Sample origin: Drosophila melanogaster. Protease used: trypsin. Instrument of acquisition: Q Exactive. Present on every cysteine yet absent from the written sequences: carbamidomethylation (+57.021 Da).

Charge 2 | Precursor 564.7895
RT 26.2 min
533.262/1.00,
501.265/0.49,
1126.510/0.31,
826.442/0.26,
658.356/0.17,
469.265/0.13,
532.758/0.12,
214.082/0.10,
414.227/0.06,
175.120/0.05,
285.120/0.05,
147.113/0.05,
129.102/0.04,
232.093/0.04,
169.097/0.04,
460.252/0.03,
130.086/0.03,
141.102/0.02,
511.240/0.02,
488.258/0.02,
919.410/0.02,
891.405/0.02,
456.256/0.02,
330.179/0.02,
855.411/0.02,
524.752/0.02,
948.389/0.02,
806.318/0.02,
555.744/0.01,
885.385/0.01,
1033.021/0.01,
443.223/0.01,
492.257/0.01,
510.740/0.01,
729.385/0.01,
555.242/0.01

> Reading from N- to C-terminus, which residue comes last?
That is arginine (R).

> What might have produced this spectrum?
SGSAPAPTPTSR
Probability: 90%

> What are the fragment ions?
{"y1": 175.120, "b3-18": 214.082, "b3": 232.093, "b4-18": 285.120, "y4-17": 443.223, "y4": 460.252, "y6": 658.356, "y7": 729.385, "y8": 826.442}